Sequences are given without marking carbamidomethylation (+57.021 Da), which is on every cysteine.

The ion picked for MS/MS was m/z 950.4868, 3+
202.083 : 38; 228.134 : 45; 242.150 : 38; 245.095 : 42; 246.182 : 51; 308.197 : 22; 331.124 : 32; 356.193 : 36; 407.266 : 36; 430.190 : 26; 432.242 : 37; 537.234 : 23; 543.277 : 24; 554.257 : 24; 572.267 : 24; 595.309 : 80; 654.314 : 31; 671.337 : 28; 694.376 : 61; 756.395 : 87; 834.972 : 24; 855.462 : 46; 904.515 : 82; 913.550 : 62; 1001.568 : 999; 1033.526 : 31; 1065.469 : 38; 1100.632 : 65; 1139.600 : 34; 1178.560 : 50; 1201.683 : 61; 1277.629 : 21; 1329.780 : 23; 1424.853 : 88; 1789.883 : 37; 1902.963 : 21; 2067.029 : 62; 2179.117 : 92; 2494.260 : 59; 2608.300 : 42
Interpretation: AGINSEVLYLDDDDKTVPPIVYGEVK
Probability correct: 99%
Other contenders: nothing close
Modifications: none
Molecular formula: C128H201N29O44
Theoretical neutral mass: 2848.4382 Da
Backbone bonds with an ion: 16 of 25
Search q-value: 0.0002
Protein's organism: Nitrososphaera viennensis
Order not fixed by the main ion series: A1-I3, S5-E6, P19-I20, G23-E24, V25-K26
Peak assignments:
1001.568	y9
2179.117	y19
904.515	y8
595.309	y5
1100.632	y10
1201.683	y11
694.376	y6
2494.260	y22
246.182	y2
228.134	int(IN)
2608.300	y23
242.150	b3
202.083	int(NS)
1789.883	y16
432.242	y4
407.266	int(VPPI)
356.193	b4
1139.600	y20(2+)
331.124	int(NSE)
654.314	b7-17
1033.526	y18(2+)
671.337	b7
430.190	int(NSEV)
572.267	b6
554.257	b6-18
1329.780	y12
308.197	int(PPI)
1902.963	y17

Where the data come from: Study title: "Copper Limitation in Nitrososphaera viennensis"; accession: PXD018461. Material from Nitrososphaera viennensis EN76 was analysed. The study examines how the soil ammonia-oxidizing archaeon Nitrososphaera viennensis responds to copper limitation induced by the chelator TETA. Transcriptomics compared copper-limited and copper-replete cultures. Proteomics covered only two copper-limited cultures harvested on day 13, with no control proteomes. The sample: strain: EN76; material: cells; treatment: copper limitation (TETA chelator); time: 13 days; extract: TRIzol protein extract. Digestion protease: trypsin. These spectra were measured on Q Exactive Plus. The peak lists were processed by MaxQuant, which moves fragments of known charge to their 1+ m/z.